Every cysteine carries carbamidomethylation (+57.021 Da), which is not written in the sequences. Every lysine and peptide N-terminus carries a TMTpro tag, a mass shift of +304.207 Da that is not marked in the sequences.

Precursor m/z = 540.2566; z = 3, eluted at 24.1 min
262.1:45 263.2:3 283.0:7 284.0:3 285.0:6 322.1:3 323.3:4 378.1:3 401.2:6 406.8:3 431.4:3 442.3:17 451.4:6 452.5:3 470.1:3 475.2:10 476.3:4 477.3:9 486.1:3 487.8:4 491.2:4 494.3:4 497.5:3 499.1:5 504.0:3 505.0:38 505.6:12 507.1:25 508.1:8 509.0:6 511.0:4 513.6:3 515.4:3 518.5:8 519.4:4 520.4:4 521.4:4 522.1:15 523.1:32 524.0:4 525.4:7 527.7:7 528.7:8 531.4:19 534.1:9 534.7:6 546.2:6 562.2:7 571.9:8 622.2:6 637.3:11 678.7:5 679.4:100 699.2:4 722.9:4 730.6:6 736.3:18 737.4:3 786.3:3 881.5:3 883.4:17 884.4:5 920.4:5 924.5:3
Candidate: GDCVPSHGQDSR
Probability correct: 0.99
Next best: none
Elemental formula: C58[13C]7H104N20[15N]2O24S
Monoisotopic mass: 1617.7490 Da
Mass error: -0.6 ppm
Matched intensity: 42%
Backbone bonds with an ion: 8 of 11
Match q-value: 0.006
Protein: Histone-lysine N-methyltransferase, H3 lysine-79 specific (DOT1L, Q8TEK3)
Location: 1073-1084
Species: Homo sapiens
Peak labels: 262.1 (y2 +SR) | 562.2 (y5 +GQD) | 786.3 (y7 +SH) | 883.4 (y8 +P) | 442.3 (y8²⁺) | 571.9 (y10²⁺ +CV) | 477.3 (b2 +GD) | 637.3 (b3 +C) | 736.3 (b4 +V) | 920.4 (b6 +PS) | 679.4 (b10²⁺) | 722.9 (b11²⁺ +S) | 737.4 (b4 13C) | 884.4 (y8 13C)

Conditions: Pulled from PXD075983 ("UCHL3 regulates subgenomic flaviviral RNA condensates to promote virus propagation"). Organism of origin: Homo sapiens. Recorded for this sample: strain: HEK293; material: streptavidin pulldown of cell lysate; extract: biotinylated proteins (BASU proximity labelling, streptavidin enrichment); mixed conditions: ZIKV sfRNA-BoxB or control RNA motif, Zika virus or mock infection. Digestion enzyme: trypsin. The spectra come from Q Exactive HF, and fragmentation was by CID. Expect fragment mass errors of up to 0.5 m/z.